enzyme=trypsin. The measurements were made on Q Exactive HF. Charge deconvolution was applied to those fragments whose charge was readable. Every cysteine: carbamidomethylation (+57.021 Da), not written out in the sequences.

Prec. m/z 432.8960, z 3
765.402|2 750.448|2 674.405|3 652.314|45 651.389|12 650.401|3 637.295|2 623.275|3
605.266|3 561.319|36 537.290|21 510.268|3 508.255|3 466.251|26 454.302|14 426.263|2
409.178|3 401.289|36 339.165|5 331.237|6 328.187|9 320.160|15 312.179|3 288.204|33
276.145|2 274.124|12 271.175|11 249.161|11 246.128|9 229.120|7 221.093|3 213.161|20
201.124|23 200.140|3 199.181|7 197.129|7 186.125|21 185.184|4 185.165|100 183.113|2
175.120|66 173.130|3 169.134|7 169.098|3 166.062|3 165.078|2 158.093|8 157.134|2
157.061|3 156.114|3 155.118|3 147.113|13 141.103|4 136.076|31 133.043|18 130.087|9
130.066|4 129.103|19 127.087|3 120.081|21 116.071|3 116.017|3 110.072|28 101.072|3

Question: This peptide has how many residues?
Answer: It has 10 residues.

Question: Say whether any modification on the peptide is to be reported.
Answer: Yes, report formylation on the N-terminus.

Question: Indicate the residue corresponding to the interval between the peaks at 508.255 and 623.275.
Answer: Observed 115.020, residue mass 115.027, matched to aspartate (D).

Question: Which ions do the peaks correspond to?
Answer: 175.120 is y1 | 401.289 is y3 | 561.319 is y4 | 288.204 is y2 | 110.072 is Imm-H | 133.043 is Imm-C(cam) | 271.175 is y2-NH3 | 328.187 is internal VDL | 158.093 is y1-NH3 | 166.062 is b1 | 674.405 is y5 | 623.275 is b5 | 605.266 is b5-H2O | 508.255 is b4 | 276.145 is b2-H2O

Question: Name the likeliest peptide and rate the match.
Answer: [Formyl]-HKDVDLCIIR
How sure: 0.90
Also possible: nothing close